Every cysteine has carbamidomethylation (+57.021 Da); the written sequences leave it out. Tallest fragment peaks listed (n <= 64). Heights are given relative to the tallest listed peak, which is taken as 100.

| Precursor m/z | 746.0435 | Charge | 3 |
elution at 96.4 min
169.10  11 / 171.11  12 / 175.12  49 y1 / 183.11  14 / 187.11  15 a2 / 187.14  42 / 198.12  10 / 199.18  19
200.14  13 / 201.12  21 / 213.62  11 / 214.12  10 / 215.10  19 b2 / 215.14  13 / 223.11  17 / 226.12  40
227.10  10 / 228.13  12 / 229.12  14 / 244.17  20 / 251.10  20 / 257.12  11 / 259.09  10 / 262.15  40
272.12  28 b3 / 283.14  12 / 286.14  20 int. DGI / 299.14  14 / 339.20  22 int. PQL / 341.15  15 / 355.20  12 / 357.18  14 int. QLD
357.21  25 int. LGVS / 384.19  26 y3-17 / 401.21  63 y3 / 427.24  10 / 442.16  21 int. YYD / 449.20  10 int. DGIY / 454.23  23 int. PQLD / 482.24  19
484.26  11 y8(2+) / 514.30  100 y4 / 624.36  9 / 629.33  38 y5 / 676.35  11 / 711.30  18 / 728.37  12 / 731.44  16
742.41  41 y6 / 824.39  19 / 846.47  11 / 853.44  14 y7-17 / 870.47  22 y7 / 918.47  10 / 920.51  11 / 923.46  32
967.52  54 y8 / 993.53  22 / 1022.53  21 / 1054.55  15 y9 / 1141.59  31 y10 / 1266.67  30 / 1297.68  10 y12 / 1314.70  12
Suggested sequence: VDGIYYDLGVSSPQLDIPER
Confidence: 0.99
Modifications: none
Mass error: +1.2 ppm
Intensity explained: 49%
Bonds covered: 12 of 19
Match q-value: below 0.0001
From protein: Ribosomal RNA small subunit methyltransferase H (rsmH, P60485)
Residues: 94-113
Protein's organism: Staphylococcus aureus
Measured neutral mass: 2235.109 Da
Order not shown by the fragments: V1-D2, I4-L8, G9-V10, P18-E19

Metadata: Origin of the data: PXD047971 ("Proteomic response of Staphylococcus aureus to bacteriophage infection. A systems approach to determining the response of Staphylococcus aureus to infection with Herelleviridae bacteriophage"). The biological source of the sample is Staphylococcus aureus. Sample details: strain: SA191REV (sequence type 239); material: cells; medium: LB. Proteolysis: trypsin. MS used: Q Exactive HF.